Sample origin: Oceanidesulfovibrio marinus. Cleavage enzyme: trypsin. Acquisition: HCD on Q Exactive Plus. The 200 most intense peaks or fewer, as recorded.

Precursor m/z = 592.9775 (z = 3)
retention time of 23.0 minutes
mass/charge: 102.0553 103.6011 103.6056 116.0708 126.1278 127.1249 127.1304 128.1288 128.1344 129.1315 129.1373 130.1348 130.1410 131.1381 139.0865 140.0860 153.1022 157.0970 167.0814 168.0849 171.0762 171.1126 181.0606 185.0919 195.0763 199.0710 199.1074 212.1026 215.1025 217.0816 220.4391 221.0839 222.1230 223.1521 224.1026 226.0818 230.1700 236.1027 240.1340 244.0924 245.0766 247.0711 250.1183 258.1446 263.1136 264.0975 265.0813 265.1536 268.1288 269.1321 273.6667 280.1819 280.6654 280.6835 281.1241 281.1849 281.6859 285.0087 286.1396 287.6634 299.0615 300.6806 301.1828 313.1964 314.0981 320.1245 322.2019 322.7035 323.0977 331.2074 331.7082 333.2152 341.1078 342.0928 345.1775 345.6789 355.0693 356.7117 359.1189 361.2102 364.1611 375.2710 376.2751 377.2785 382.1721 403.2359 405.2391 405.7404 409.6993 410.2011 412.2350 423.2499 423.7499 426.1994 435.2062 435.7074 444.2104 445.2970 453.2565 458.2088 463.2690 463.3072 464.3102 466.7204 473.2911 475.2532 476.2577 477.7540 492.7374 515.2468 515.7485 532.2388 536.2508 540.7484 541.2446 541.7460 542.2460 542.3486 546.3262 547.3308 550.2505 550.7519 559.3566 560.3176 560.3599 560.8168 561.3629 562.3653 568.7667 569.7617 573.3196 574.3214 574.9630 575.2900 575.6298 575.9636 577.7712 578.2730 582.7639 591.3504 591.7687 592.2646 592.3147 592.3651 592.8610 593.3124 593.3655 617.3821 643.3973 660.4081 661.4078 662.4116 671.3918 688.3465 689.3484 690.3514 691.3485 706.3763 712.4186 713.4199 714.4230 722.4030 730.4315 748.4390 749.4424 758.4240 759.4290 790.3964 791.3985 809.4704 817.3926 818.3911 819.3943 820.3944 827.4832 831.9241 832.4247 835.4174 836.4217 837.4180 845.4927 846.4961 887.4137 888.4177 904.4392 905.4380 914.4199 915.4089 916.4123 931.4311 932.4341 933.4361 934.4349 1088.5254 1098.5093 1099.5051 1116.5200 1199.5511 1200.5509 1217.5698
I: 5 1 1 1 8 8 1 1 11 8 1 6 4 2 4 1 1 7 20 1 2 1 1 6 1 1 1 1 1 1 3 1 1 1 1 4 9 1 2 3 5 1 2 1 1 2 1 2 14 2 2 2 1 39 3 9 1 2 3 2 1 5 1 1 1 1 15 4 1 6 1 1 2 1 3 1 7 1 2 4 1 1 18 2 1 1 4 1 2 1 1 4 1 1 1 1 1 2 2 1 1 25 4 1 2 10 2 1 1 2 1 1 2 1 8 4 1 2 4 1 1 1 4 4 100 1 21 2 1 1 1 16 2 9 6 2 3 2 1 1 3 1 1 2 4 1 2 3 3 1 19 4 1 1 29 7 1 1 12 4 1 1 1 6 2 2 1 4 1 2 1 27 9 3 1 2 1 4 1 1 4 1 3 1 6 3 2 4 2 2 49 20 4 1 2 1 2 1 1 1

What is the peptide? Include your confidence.
* (+229.16)-MNVDENPSTPSK(+229.16)	99%

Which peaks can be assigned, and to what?
y(3) 560.3599; b(6) 932.4341; y(3)++ 280.6835; b(4) 689.3484; b(5) 818.3911; y(2) 463.3072; y(3) iso1 561.3629; internal-PS-H2O 167.0814; b(6) iso1 933.4361; y(4) 661.4078; y(1) 376.2751; b(3) 574.3214; y(4)-H2O++ 322.2019; internal-PST-H2O 268.1288; tag reporter 128.1344; b(2) 475.2532; b(5) iso1 819.3943; y(3)++ iso1 281.1849; intact tag 230.1700; tag reporter 129.1315; tag reporter 126.1278; tag reporter 127.1249; b(4) iso1 690.3514; internal-PS-CO 157.0970; internal-PS 185.0919; y(5) 748.4390; tag reporter 130.1348; y(4)++ 331.2074; a(6) 904.4392; immonium E 102.0553; internal-DE 245.0766; internal-EN-H2O 226.0818; b(6) iso2 934.4349; tag reporter 130.1410; y(4) iso1 662.4116; y(6) 845.4927; b(6)-NH3 915.4089; b(1) 361.2102; y(4)-H2O++ iso1 322.7035; y(2) iso1 464.3102; a(5) 790.3964; a(3) 546.3262; y(6)++ 423.2499; internal-EN 244.0924; y(4)-H2O 643.3973; internal-PST 286.1396; a(6) iso1 905.4380; b(5) iso2 820.3944; b(8)-H2O 1098.5093; y(3)-H2O 542.3486; tag reporter 131.1381; internal-DEN 359.1189; y(1) iso1 377.2785; y(3) iso2 562.3653; b(2) iso1 476.2577; y(5) iso1 749.4424; b(6)-NH3 iso1 916.4123; internal-DEN-H2O 341.1078; y(2)-H2O 445.2970; b(8) 1116.5200; b(6)-H2O 914.4199; internal-PST-H2O iso1 269.1321; y(3)++ iso2 281.6859; y(4)++ iso1 331.7082; b(9) 1217.5698; y(6) iso1 846.4961; internal-TP-CO 171.1126; internal-NP 212.1026; internal-TP 199.1074; y(6)++ iso1 423.7499; a(3) iso1 547.3308; b(9)-H2O iso1 1200.5509; internal-PS-H2O iso1 168.0849; y(2)-H2O++ 223.1521; a(5) iso1 791.3985; a(1) 333.2152; b(4) iso2 691.3485; b(9)-H2O 1199.5511; internal-DE-CO 217.0816; internal-VD 215.1025; b(8)-H2O iso1 1099.5051; y(6)-H2O 827.4832; tag reporter 128.1288; tag reporter 129.1373; y(5)-H2O 730.4315; tag reporter 127.1304; a(8) 1088.5254

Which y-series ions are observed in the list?
y1, y2, y3, y4, y5 and y6.

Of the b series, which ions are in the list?
b1, b2, b3, b4, b5, b6, b8 and b9.

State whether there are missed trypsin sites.
Missed cleavages: none.

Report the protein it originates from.
Thioredoxin (trxA, A0A6P1ZII2), residues 56 to 67.